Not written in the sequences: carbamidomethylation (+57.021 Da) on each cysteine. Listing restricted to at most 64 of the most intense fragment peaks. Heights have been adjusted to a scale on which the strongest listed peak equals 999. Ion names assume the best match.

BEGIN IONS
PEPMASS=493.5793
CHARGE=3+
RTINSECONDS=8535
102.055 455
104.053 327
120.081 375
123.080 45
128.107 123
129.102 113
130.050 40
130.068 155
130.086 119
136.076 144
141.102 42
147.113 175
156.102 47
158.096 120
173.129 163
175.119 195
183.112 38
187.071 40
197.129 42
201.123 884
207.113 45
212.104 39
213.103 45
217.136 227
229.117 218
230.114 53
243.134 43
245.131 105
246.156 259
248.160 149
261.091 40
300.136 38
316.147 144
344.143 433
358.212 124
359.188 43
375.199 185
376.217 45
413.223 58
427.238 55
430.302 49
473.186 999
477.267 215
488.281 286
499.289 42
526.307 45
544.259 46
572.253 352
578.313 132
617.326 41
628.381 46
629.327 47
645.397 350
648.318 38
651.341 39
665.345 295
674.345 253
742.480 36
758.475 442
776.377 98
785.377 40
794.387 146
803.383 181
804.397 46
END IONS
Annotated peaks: [(102.06, "immonium E"), (104.05, "immonium M"), (129.10, "y1-18"), (130.07, "a1"), (130.09, "y1-17"), (147.11, "y1"), (248.16, "y2"), (316.15, "a2"), (344.14, "b2"), (358.21, "y3-18"), (359.19, "y3-17"), (376.22, "y3"), (473.19, "b3"), (477.27, "y4"), (544.26, "a4"), (572.25, "b4"), (578.31, "y5"), (648.32, "y6-17"), (665.35, "y6"), (776.38, "y7-18"), (794.39, "y7")]
Top candidate: (+26.02)-MWEVLESTTQTK
Probability: 85%
Other candidates: none
PTMs: an acetaldehyde adduct on the N-terminus
Calculated mass: 1477.7123 Da
Mass error: +2.6 ppm
Explained intensity: 45%
Species: Mus musculus
Precursor neutral mass: 1477.716 Da
Order taken from the database: M1-W2

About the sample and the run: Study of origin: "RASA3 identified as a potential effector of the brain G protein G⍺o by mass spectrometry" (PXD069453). Organism(s): Mus musculus. Recorded for this sample: material: whole brain lysate immunoprecipitate; treatment: anti-Gαo IP, GTPγS; dose: 100 µM nucleotide; extract: gel plug in-gel tryptic digest. Proteins were digested with trypsin. Run on Q Exactive Plus.